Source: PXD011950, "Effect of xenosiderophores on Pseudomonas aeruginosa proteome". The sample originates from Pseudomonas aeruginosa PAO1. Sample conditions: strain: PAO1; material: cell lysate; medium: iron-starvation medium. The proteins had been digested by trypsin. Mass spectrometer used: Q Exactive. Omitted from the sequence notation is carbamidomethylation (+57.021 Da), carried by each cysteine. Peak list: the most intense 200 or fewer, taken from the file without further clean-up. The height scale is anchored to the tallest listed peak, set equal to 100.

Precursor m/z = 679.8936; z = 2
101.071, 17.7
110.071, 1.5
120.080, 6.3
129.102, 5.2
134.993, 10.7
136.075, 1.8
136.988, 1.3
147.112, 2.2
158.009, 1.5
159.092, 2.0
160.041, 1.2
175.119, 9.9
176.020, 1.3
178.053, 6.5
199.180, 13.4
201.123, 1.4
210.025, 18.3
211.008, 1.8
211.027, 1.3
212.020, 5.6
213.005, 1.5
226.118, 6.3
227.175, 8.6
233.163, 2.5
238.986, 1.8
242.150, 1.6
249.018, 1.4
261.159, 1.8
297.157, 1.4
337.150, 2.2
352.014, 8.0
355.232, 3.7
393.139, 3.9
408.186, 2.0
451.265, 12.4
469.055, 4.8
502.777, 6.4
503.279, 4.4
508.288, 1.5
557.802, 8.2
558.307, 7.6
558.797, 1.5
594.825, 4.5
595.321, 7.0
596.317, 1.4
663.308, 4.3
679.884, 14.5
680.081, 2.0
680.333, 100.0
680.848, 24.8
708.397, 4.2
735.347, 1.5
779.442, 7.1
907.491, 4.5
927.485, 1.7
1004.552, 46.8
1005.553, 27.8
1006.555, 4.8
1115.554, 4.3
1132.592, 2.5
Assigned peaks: 175.119 = y1 +R | 508.288 = y4 +VYA | 595.321 = y5 +S | 708.397 = y6 +L | 779.442 = y7 +A | 907.491 = y8 +Q | 1004.552 = y9 +P | 502.777 = y9++ | 1132.592 = y10 +Q | 227.175 = b2 +LL | 355.232 = b3 +Q | 557.802 = y10-H2O++ | 199.180 = a2 | 201.123 = internal LS | 226.118 = internal QP | 242.150 = internal LQ | 297.157 = internal PQA | 101.071 = immonium Q | 136.075 = immonium Y | 503.279 = y9++ 13C | 558.307 = y10-H2O++ 13C | 1005.553 = y9 13C | 1006.555 = y9 13C2
Call: LLQPQALSVYAR
Estimated probability: 99%
Elemental formula: C62H103N17O17 | Bond coverage: 8 of 11 | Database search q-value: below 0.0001 | Protein's organism: Pseudomonas aeruginosa